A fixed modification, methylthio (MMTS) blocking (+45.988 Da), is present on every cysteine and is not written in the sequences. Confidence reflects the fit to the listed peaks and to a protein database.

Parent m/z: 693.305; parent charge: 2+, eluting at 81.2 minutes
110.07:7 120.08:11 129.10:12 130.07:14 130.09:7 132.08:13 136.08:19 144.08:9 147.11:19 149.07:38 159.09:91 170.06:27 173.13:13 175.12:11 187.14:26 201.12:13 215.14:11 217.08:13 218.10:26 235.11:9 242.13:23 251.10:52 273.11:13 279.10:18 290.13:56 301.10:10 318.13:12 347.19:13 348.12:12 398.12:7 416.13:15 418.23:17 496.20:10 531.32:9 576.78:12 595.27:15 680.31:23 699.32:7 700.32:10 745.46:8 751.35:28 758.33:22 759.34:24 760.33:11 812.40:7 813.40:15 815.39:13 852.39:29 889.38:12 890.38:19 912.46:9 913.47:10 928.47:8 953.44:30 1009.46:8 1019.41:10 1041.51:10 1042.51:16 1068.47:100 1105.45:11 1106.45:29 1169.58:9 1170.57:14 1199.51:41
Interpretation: WMDTTACLAAEK - 0.90
Theoretical neutral mass: 1384.5825 Da; Explained intensity: 40%; Source protein: Acetyl-coenzyme A thioesterase (Acot12, Q99NB7); Location: 35-46; Protein's organism: Rattus norvegicus; Precursor neutral mass: 1384.595 Da
Matched peaks: 129.10 is y1-18, 130.09 is y1-17, 147.11 is y1, 159.09 is W immonium, 290.13 is a2, 318.13 is b2, 347.19 is y3, 418.23 is y4, 531.32 is y5, 680.31 is y6, 751.35 is y7, 852.39 is y8, 953.44 is y9, 1068.47 is y10, 1199.51 is y11
Further peaks fit a co-eluting peptide: DYSEMYVTCAR (2+), giving 175.12 is y1, 279.10 is b2, 496.20 is y4, 595.27 is y5, 758.33 is y6, 889.38 is y7, 1105.45 is y9

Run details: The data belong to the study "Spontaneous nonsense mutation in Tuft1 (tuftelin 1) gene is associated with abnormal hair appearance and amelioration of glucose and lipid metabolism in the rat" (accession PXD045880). The sample material stems from Rattus norvegicus. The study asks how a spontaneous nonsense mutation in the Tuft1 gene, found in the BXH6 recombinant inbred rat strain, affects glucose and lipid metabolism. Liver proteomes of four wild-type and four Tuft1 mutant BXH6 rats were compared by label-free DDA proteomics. Sample details: strain: BXH6 recombinant inbred; material: liver; genotype: Tuft1 nonsense mutant. The proteins were cleaved with trypsin. Tandem mass spectra were obtained on Orbitrap Exploris 480 by means of HCD fragmentation.